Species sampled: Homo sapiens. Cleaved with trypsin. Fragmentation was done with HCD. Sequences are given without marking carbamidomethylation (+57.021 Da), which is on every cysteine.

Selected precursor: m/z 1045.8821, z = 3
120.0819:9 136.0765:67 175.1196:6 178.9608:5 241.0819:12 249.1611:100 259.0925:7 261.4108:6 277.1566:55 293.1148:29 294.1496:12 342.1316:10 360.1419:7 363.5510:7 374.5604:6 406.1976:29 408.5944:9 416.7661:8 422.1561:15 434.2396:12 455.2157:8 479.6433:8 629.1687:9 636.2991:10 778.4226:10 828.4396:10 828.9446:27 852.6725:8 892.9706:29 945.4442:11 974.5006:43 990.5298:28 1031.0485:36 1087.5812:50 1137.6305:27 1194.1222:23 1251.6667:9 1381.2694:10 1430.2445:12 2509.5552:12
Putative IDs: {"IYEETLNVLLYETPRVPDNSLLEATSR": 0.90}
Modified residues: none; Molecular formula: C139H223N35O47; Mass error: +3.5 ppm; Intensity explained: 76%; Backbone bonds with an ion: 12 of 26; Protein: BTB/POZ domain-containing adapter for CUL3-mediated RhoA degradation protein 2 (TNFAIP1, Q13829); Position in protein: 246-272; Species: Homo sapiens; Order not shown by the fragments: I1-Y2, E4-T5, N7-V8, T13-D18, N19-E23, A24-S26
Identified fragments:
120.0819 9 ?
136.0765 67 imm(Y)
175.1196 6 y(1)
178.9608 5 ?
241.0819 12 EE-H2O internal
249.1611 100 a(2)
259.0925 7 EE internal
261.4108 6 ?
277.1566 55 b(2)
293.1148 29 YE internal
294.1496 12 ?
342.1316 10 EET-H2O internal
360.1419 7 EET internal
363.5510 7 ?
374.5604 6 ?
406.1976 29 b(3)
408.5944 9 ?
416.7661 8 ?
422.1561 15 YEE internal
434.2396 12 y(4)
455.2157 8 ?
479.6433 8 ?
629.1687 9 ?
636.2991 10 b(5)
778.4226 10 ?
828.4396 10 y(15)++
828.9446 27 ?
852.6725 8 ?
892.9706 29 y(16)++
945.4442 11 b(8)-NH3
974.5006 43 y(17)++
990.5298 28 y(9)
1031.0485 36 y(18)++
1087.5812 50 y(19)++
1137.6305 27 ?
1194.1222 23 y(21)++
1251.6667 9 ?
1381.2694 10 ?
1430.2445 12 y(25)++
2509.5552 12 ?